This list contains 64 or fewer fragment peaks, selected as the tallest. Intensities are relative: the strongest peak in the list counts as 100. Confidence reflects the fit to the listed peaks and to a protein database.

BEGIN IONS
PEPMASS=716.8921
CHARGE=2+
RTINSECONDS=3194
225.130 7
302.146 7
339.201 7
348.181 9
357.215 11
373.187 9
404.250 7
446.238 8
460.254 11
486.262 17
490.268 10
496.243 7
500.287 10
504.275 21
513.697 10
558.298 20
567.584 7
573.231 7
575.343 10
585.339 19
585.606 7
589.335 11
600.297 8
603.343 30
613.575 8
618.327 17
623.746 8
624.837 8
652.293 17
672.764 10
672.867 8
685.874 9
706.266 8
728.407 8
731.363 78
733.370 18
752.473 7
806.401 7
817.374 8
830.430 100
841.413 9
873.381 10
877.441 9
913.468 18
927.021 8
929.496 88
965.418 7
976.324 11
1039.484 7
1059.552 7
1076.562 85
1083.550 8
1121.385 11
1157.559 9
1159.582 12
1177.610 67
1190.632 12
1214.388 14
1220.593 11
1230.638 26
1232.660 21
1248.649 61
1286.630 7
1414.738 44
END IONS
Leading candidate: AIATFVVNNENLK [99%]
PTMs: none
Formula: C64H105N17O20
Calculated monoisotopic mass: 1431.7722 Da
Precursor error: -1.8 ppm
Explained intensity: 59%
Backbone bonds with an ion: 7 of 12
Order taken from the database: A1-I2, N8-E10, N11-K13
Peaks accounted for: 339.20 b4-H2O; 357.22 b4; 460.25 int. FVVN; 486.26 b5-H2O; 504.28 b5; 585.34 b6-H2O; 600.30 y5-NH3; 603.34 b6; 624.84 y11^2+; 672.87 y12-NH3^2+; 731.36 y6; 830.43 y7; 913.47 b9-NH3; 929.50 y8; 1059.55 b10; 1076.56 y9; 1159.58 y10-H2O; 1177.61 y10; 1230.64 y11-H2O; 1248.65 y11

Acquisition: Protease: trypsin. MS/MS acquired on timsTOF Pro.